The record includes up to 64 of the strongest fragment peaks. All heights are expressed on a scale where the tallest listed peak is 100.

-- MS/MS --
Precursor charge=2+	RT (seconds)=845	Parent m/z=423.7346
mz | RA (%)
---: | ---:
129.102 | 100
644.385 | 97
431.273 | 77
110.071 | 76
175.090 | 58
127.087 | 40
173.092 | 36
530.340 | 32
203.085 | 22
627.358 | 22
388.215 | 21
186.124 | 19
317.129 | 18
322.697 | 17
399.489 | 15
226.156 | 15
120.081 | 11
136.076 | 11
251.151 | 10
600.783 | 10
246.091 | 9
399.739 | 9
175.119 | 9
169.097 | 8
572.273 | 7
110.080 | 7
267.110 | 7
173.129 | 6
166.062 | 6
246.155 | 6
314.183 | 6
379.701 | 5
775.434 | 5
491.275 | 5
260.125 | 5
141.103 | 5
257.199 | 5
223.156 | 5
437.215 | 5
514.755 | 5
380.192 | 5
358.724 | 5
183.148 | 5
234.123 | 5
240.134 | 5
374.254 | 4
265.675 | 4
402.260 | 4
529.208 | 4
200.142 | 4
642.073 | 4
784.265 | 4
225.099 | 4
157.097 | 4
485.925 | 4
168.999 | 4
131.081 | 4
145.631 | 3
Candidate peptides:
1. AMNVGKAR - 99%
Elemental formula: C34H63N13O10S | Theoretical neutral mass: 845.4542 Da | Bond coverage: 7 of 7 | Taxon: Homo sapiens | Precursor neutral mass: 845.455 Da | Residues whose order the peaks leave open: none
Fragment ions: 129.102 internal VG-CO, 157.097 internal VG, 175.090 a2, 175.119 y1, 186.124 internal GK, 203.085 b2, 246.091 internal MN, 246.155 y2, 265.675 y5^2, 314.183 y6-NH3^2, 317.129 b3, 322.697 y6^2, 374.254 y3, 379.701 y7-NH3^2, 388.215 y7^2, 431.273 y4, 530.340 y5, 627.358 y6-NH3, 644.385 y6, 775.434 y7

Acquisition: Species listed for the study: Escherichia coli and Homo sapiens. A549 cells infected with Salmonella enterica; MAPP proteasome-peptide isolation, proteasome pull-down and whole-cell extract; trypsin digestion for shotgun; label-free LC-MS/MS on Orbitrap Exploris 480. The sample: strain: A549; material: cells. The samples were not digested with a protease. Instrument = Orbitrap Exploris 480; fragmentation = HCD.